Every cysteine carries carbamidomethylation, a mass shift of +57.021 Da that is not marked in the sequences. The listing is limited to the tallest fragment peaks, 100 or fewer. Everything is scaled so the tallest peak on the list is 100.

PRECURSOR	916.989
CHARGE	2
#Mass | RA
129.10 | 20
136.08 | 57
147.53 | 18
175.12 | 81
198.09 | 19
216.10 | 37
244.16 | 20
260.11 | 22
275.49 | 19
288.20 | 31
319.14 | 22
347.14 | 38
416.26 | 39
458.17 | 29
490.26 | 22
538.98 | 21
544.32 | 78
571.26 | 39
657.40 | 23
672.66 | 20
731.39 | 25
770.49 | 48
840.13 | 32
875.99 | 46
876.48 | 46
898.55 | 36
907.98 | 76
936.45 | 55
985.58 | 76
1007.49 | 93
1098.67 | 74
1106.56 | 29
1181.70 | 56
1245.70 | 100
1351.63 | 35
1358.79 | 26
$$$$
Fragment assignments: y1 (175.12); y2 (288.20); y3 (416.26); y4 (544.32); y5 (657.40); y6 (770.49); y7 (898.55); y8 (985.58); y9 (1098.67); y10 (1245.70); y11 (1358.79); b2 (216.10); b3 (347.14); y10-CH4SO (1181.70); b2-H2O (198.09); b4-NH3 (458.17); b5-NH3 (571.26); prec-H2O^2+ (907.98); internal MQ (260.11)
Assignment: QSMQLM[Oxidation]LSQLIQQLR
Reliability: 99%
Competing matches: none
Protein: Conserved oligomeric Golgi complex subunit 8 (COG8, Q96MW5)
Location: 203-217
Organism: Homo sapiens
Precursor neutral mass: 1831.963 Da

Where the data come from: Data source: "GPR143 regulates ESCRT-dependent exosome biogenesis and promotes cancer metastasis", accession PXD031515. The sample is from Homo sapiens. MS instrument: Q Exactive.